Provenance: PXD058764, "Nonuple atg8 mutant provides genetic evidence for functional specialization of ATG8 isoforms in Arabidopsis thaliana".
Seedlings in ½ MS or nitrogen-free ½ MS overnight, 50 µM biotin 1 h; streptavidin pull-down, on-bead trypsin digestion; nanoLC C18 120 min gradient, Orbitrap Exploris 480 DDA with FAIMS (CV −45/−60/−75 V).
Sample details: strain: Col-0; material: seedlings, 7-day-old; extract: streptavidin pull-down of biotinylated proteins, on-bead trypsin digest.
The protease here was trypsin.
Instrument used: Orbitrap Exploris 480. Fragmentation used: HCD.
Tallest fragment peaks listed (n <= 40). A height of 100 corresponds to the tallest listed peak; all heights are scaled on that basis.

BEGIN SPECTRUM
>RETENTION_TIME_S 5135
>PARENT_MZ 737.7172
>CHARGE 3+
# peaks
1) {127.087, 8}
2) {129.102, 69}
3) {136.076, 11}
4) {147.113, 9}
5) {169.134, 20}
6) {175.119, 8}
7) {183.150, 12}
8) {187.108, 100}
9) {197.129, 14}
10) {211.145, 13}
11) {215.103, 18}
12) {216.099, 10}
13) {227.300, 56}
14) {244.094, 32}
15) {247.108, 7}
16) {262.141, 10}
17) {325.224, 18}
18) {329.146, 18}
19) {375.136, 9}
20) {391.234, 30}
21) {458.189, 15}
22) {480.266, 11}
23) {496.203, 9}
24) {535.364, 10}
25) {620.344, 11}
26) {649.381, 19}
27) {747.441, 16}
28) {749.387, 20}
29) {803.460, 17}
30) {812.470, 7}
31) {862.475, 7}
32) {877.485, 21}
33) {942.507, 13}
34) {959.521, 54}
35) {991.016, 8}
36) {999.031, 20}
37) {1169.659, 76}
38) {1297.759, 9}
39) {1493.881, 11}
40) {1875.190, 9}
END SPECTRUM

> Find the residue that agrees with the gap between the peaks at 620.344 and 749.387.
Between the peaks lies a gap of 129.043, matching glutamate (E), for which the residue mass is 129.043.

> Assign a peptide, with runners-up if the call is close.
DVNEMEPVKPLPLEQTPFK (confidence 99%)

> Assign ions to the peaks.
- y1 +K, 147.113
- y3 +PF, 391.234
- y5 +QT, 620.344
- y6 +E, 749.387
- y7 +L, 862.475
- y8 +P, 959.521
- y8²⁺, 480.266
- y10 +PL, 1169.659
- y11 +K, 1297.759
- y11²⁺, 649.381
- y13 +PV, 1493.881
- y13²⁺, 747.441
- y15²⁺ +ME, 877.485
- y17²⁺ +NE, 999.031
- b2 +DV, 215.103
- b3 +N, 329.146
- b4 +E, 458.189
- y1-H2O, 129.102
- y8-NH3, 942.507
- y14-NH3²⁺, 803.460
- a2, 187.108
- PV-CO internal, 169.134
- PL-CO internal, 183.150
- PV internal, 197.129
- PL internal, 211.145
- NE-CO internal, 216.099
- NE internal, 244.094
- PVK internal, 325.224
- NEM internal, 375.136
- PVKPL internal, 535.364